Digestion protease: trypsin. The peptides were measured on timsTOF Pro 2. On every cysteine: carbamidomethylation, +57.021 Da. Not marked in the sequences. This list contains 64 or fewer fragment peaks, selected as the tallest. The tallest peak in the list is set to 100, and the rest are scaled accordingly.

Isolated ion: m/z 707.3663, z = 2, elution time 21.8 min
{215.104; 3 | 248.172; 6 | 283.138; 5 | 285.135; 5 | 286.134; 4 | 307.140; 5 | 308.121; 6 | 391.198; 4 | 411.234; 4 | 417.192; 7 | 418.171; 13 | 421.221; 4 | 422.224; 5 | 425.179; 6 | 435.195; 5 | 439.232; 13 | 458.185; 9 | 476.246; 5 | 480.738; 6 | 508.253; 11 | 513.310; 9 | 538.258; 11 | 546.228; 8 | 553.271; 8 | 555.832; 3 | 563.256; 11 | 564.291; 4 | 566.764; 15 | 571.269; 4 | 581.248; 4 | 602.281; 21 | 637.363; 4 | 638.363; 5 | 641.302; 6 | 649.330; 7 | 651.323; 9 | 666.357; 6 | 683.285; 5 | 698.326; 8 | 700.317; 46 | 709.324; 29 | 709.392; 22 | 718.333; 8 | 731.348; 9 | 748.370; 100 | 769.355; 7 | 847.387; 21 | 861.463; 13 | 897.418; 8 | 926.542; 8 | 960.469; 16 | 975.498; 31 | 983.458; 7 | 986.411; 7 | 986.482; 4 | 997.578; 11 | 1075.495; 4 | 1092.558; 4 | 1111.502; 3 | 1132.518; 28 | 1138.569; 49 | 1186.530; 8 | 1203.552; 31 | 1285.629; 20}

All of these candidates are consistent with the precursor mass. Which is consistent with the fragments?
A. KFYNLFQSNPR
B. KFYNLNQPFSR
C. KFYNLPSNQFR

It is C, KFYNLPSNQFR. Matched b and y ions stand at 8 for A, 8 for B and 11 for C.

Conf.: confident, 99%
Fragment matches:
y6 748.370
y9 1138.569
y8 975.498
y10 1285.629
y7 861.463
b3 439.232
b9-NH3++ 538.258
y5 651.323
y6-NH3 731.348
b4 553.271
b5-NH3 649.330
b5 666.357
int(FYN) 425.179
a2 248.172
y7-H2O++ 422.224
a5 638.363
b3-H2O 421.221
y4 564.291
a3 411.234
int(YNL) 391.198
b9 1092.558